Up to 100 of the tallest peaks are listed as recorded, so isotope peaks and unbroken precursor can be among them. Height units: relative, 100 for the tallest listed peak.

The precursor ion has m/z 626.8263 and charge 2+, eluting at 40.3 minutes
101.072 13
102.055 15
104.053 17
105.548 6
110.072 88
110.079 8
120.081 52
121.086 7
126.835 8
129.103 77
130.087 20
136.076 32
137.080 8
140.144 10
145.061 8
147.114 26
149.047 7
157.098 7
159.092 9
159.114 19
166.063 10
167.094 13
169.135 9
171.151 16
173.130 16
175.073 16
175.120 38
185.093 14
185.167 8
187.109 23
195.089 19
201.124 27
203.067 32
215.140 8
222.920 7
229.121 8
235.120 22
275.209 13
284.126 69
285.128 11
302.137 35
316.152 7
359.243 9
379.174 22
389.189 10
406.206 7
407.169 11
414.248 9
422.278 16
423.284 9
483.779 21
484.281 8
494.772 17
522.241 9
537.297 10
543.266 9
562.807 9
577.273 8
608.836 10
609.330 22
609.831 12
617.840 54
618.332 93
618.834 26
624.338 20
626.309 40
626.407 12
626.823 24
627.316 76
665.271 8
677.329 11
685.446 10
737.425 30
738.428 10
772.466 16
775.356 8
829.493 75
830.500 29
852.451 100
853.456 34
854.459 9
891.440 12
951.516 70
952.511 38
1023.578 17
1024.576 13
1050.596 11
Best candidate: DSVVDLSDFKK (prob. 0.99)
Share of listed intensity explained: 37%
From protein: Truncated non-functional calcium-binding mitochondrial carrier SAL1-1 (SAL1, D6W196)
Protein's organism: Saccharomyces cerevisiae
Measured neutral mass: 1251.638 Da
Stretches of unproven order: D1-S2
Ions assigned: 120.081 = imm. F, 121.086 = imm. F isotope, 129.103 = y1-H2O, 130.087 = y1-NH3, 147.114 = y1, 175.073 = a2, 203.067 = b2, 275.209 = y2, 284.126 = b3-H2O, 285.128 = b3-H2O isotope, 302.137 = b3, 316.152 = int DLS, 422.278 = y3, 423.284 = y3 isotope, 537.297 = y4, 624.338 = y5, 737.425 = y6, 738.428 = y6 isotope, 852.451 = y7, 853.456 = y7 isotope, 854.459 = y7 2nd isotope, 951.516 = y8, 952.511 = y8 isotope, 1050.596 = y9

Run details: organism=Saccharomyces cerevisiae. For digestion, trypsin was used. MS/MS fragmentation: HCD.